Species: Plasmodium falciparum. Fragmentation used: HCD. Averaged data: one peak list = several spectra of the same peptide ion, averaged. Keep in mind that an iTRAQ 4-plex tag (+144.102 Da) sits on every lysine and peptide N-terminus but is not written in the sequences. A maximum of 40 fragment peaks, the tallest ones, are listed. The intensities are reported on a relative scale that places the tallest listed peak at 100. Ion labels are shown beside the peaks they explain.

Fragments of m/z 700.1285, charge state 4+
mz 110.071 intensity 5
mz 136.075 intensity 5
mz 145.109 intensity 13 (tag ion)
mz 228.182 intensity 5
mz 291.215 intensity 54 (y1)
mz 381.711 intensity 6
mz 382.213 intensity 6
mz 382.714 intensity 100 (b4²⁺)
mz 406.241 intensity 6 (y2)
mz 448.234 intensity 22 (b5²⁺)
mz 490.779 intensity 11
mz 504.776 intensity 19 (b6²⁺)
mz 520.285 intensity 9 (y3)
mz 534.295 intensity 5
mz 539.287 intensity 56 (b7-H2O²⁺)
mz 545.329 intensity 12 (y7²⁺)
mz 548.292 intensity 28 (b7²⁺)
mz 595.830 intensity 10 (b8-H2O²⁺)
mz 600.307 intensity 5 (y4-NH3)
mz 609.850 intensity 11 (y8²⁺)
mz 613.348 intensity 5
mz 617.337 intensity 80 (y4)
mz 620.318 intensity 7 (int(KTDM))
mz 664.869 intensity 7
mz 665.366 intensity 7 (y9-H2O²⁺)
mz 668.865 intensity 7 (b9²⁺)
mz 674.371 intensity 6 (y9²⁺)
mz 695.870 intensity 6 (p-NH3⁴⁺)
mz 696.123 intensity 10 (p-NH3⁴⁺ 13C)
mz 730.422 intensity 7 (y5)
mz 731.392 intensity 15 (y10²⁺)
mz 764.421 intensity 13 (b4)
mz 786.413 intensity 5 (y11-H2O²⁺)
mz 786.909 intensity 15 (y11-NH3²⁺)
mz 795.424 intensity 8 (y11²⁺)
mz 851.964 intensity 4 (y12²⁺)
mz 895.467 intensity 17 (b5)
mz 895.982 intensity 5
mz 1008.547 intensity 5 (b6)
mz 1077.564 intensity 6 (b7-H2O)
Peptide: MKTDMLSLQNEESKIPNDK 99%
Chemical formula: C108[13C]12H205N29[15N]4O38S2; Explained intensity: 90%; Order not shown by the fragments: M1-D4, S13-K14